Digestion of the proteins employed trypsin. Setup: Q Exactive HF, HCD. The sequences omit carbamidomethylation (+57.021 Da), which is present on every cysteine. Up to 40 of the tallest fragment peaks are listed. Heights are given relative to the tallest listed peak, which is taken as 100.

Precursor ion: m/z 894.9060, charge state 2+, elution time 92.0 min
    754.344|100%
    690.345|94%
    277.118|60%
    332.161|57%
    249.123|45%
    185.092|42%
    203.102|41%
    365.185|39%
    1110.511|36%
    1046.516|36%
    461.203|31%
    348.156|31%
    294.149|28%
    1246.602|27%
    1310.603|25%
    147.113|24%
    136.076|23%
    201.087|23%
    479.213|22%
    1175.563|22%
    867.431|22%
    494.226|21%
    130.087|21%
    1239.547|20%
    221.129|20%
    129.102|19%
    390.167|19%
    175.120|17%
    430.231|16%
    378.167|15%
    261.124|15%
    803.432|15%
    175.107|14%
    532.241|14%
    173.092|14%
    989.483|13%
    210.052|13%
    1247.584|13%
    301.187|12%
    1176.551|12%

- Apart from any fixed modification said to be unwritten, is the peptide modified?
  Yes, the peptide is modified: oxidation on M15.

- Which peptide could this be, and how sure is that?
  TTFEAEGGELPYEAM[Oxidation]K [99%]

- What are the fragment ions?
  129.102: y1-H2O
130.087: y1-NH3
136.076: imm. Y
147.113: y1
173.092: internal-EA-CO
175.107: a2
185.092: b2-H2O
201.087: internal-EA
203.102: b2
221.129: internal-TF-CO
249.123: internal-TF
261.124: internal-PY
277.118: y2-NH3
294.149: y2
301.187: y3-CH4SO
332.161: b3-H2O
348.156: y3-NH3
365.185: y3
378.167: internal-TFE
390.167: internal-PYE
430.231: y4-CH4SO
461.203: b4-H2O
479.213: b4
494.226: y4
532.241: b5-H2O
690.345: y6-CH4SO
754.344: y6
803.432: y7-CH4SO
867.431: y7
1046.516: y10-CH4SO
1110.511: y10
1175.563: y11-CH4SO
1239.547: y11
1246.602: y12-CH4SO
1310.603: y12

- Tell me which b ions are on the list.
  b2 and b4.

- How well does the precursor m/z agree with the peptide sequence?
  Referenced to the computed m/z of 894.9035, the error is +2.8 ppm.

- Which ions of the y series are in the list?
  y1, y2, y3, y4, y6, y7, y10, y11 and y12.

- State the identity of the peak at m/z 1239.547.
  What appears at m/z 1239.547 is y11, namely the last 11 residues (EGGELPYEAMK), charge 1+.